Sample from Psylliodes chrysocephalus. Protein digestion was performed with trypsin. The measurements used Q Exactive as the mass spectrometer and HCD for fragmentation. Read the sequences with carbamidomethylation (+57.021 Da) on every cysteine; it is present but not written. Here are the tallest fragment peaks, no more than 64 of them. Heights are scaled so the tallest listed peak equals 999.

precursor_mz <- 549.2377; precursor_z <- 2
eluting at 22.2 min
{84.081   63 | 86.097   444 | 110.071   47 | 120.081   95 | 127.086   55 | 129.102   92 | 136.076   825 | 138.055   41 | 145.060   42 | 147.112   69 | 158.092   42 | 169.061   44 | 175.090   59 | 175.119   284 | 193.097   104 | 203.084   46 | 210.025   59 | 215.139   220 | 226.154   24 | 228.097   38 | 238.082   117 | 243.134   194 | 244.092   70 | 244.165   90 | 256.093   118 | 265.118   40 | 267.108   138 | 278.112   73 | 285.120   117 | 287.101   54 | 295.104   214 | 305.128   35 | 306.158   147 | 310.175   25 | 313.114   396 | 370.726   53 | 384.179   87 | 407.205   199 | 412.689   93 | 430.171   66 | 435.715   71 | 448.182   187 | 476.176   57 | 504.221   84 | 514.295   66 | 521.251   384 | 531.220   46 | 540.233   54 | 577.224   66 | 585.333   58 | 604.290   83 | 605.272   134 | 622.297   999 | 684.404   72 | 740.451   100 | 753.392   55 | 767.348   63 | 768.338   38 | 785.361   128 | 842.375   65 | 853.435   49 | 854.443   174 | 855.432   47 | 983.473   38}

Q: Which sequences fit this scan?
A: (pyro)-QGSGYTNTMR [near certain]

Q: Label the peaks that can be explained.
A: 175.119 y1, 306.158 y2, 407.205 y3, 521.251 y4, 622.297 y5, 785.361 y6, 842.375 y7, 169.061 b2, 256.093 b3, 313.114 b4, 476.176 b5, 577.224 b6, 158.092 y1-NH3, 504.221 y4-NH3, 604.290 y5-H2O, 605.272 y5-NH3, 767.348 y6-H2O, 768.338 y6-NH3, 384.179 y6-H2O 2+, 412.689 y7-H2O 2+, 238.082 b3-H2O, 295.104 b4-H2O, 228.097 a3, 285.120 a4, 448.182 a5, 540.233 prec-H2O 2+, 145.060 internal-GS, 265.118 internal-YT, 136.076 immonium Y

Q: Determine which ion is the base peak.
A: The signal at m/z 622.297 corresponds to y5, namely the last 5 residues (TNTMR), charge 1+.

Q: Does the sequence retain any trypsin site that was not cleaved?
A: Missed cleavages: none.

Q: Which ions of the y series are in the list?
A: y1, y2, y3, y4, y5, y6 and y7.

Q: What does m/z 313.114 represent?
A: The ion b4 accounts for m/z 313.114: the first 4 residues (QGSG), charge 1+.